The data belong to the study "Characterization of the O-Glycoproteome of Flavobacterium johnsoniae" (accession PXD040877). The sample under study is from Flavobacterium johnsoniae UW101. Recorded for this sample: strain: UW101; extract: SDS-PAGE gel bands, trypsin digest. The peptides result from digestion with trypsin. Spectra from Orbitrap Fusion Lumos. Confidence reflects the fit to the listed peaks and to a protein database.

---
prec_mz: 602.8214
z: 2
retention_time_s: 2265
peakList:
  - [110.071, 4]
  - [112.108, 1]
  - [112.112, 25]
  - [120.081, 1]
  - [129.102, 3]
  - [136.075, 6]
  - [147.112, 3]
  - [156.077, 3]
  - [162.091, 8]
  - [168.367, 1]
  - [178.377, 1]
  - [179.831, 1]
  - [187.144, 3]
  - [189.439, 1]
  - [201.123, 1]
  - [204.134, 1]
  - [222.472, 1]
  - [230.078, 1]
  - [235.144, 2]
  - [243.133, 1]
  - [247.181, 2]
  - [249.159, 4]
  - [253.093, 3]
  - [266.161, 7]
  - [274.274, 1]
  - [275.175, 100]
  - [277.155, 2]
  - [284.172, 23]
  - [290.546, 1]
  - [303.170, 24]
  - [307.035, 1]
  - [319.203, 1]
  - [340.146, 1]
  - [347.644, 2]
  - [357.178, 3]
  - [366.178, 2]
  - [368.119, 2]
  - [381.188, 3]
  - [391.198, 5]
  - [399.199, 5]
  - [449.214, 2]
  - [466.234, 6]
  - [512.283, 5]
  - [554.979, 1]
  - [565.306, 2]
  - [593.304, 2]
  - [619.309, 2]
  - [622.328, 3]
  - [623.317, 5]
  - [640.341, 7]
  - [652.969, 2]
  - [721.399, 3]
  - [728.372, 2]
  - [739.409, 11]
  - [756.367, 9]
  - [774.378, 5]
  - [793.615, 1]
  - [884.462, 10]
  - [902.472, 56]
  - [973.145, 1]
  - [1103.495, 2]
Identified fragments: y1 +K at 147.11; y2 +H at 284.17; y3 +D at 399.20; y4 +L at 512.28; y5 +Q at 640.34; y6 +V at 739.41; y7 +Y at 902.47; b2 +[Delta:H(2)C(2)]-YI at 303.17; b3 +Y at 466.23; b4 +V at 565.31; y1-H2O at 129.10; y2-H2O at 266.16; y3-H2O at 381.19; y5-H2O at 622.33; y5-NH3 at 623.32; y6-H2O at 721.40; y7-H2O at 884.46; a1 at 162.09; a2 at 275.18; int(IY-CO) at 249.16; int(DH) at 253.09; int(IY) at 277.16; int(QLD) at 357.18; int(LDH) at 366.18; int(YVQ) at 391.20; imm(H) at 110.07; imm(Y) at 136.08
Top hit: [Delta:H(2)C(2)]-YIYVQLDHK 85%
Neutral mass: 1203.628 Da; Order not fixed by the main ion series: Y1-I2